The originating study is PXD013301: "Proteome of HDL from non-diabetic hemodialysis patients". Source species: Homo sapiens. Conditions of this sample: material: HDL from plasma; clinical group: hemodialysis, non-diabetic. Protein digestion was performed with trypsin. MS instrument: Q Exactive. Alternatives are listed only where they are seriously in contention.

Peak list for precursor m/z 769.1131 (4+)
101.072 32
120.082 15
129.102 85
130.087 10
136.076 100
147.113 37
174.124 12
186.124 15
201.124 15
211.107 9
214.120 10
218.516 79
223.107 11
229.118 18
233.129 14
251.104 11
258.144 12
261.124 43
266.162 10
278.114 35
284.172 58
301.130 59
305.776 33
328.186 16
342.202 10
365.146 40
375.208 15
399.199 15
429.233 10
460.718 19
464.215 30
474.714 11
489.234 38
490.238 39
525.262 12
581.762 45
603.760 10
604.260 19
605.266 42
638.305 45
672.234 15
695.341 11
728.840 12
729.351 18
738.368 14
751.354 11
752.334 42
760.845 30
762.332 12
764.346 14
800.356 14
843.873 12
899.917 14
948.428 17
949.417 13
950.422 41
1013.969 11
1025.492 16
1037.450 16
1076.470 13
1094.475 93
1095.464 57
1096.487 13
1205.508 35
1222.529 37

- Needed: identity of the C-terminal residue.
  K = lysine.

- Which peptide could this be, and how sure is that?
  YHM[+15.9949]KADSVVDLLSYNVQGSGETTYDHK
Confidence: 99%

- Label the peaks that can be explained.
  101.072 imm Q, 129.102 y1-H2O, 130.087 y1-NH3, 136.076 imm Y, 147.113 y1, 186.124 int. NV-CO, 201.124 int. LS, 214.120 int. NV, 223.107 int. SY-CO, 229.118 int. DL, 251.104 int. SY, 266.162 y2-H2O, 278.114 int. YN, 284.172 y2, 301.130 b2, 328.186 int. VDL, 342.202 int. DLL, 365.146 int. SYN, 399.199 y3, 429.233 int. DLLS, 464.215 int. SYNV, 474.714 b8^2, 581.762 b10^2, 638.305 b11^2, 729.351 b13-H2O^2, 738.368 b13^2, 762.332 b6, 764.346 y6, 899.917 y16^2, 948.428 b8, 950.422 y8, 1013.969 y18^2, 1037.450 y9, 1076.470 y10-H2O, 1094.475 y10, 1205.508 y11-NH3, 1222.529 y11

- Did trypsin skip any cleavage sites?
  The missed-cleavage count is 1, with no cut after K4.

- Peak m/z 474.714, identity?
  m/z 474.714: b8^2, the first 8 residues (YHMKADSV), charge 2+.

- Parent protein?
  Apolipoprotein B-100 (APOB, P04114), residues 1389 to 1415.

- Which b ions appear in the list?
  b2, b6, b8, b10, b11 and b13.